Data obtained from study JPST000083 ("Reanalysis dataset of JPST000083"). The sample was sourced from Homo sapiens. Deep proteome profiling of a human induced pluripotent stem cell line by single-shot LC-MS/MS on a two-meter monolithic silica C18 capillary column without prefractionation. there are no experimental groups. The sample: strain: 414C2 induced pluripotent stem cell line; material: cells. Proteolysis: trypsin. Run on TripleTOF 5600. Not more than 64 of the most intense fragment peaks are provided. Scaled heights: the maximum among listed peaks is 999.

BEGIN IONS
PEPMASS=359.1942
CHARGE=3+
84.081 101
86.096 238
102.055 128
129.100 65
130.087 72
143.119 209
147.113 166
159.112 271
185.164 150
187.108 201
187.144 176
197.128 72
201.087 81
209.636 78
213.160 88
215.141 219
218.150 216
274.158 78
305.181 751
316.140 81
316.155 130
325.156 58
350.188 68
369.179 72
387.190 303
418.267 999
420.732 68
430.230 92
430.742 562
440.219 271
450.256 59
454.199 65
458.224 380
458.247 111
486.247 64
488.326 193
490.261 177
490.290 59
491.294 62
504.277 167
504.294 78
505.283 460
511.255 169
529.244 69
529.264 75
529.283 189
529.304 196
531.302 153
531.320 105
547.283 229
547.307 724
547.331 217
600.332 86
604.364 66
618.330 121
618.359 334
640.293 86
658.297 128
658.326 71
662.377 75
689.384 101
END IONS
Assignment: SVEAAAELSAK, 99%
Elemental formula: C45H78N12O18
Calculated mass: 1074.5557 Da
Precursor error: +4.7 ppm
Share of listed intensity explained: 56%
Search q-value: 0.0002
Organism: Homo sapiens
Residues the ladder does not order: S1-V2
Fragment ions: 84.081 (K-NH3 immonium), 86.096 (L/I immonium), 102.055 (E immonium), 130.087 (y1-NH3), 147.113 (y1), 159.112 (a2), 187.108 (b2), 201.087 (int EA), 209.636 (y4 2+), 218.150 (y2), 274.158 (y5 2+), 305.181 (y3), 316.155 (b3), 369.179 (b4-H2O), 387.190 (b4), 418.267 (y4), 430.230 (a5), 440.219 (b5-H2O), 458.224 (b5), 486.247 (y10-NH3 2+), 511.255 (b6-H2O), 529.264 (b6), 529.304 (y5-H2O), 547.307 (y5), 600.332 (y6-H2O), 640.293 (b7-H2O), 658.297 (b7), 689.384 (y7)